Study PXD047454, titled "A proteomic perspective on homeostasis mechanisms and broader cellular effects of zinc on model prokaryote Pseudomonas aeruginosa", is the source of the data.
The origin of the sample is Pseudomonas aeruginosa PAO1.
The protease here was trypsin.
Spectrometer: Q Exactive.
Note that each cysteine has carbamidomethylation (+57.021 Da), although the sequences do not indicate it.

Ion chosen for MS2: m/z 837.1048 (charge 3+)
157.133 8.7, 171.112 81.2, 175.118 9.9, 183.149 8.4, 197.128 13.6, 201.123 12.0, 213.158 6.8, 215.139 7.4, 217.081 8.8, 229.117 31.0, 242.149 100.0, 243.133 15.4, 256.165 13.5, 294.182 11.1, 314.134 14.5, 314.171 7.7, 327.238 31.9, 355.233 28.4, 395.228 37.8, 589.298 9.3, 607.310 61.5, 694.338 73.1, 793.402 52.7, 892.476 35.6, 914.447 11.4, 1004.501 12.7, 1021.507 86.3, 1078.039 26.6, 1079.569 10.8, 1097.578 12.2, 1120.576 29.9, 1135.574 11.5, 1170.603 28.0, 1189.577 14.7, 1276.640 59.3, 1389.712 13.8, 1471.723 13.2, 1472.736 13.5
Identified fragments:
mz,ion
294.182,y2 +FK
395.228,y3 +T
607.310,y5 +PD
694.338,y6 +S
793.402,y7 +V
892.476,y8 +V
1021.507,y9 +E
1120.576,y10 +V
1471.723,y13 +SE[Cation:Na]I
914.447,y16++ +DQI
1078.039,y19++ +LDV
171.112,b2 +VA
242.149,b3 +A
355.233,b4 +L
1276.640,b12
1389.712,b13 +I
589.298,y5-H2O
1004.501,y9-NH3
327.238,a4
201.123,int(IS)
213.158,int(IV)
217.081,int(DT)
229.117,int(LD)
256.165,int(AAL)
314.134,int(PDT)
1472.736,y13 iso1
Candidate peptides:
  VAALLDVDQISEIVEVVSPDTFK plus a sodium ion in place of a proton (+21.982 Da), site not determined (confidence 0.45)
  VAALLDVDQLSEIVEVVSPDTFK, carrying a sodium ion in place of a proton (+21.982 Da) at an undetermined site (confidence 0.45)
The sequence fits with Ile and with Leu.
Neutral mass: 2508.293 Da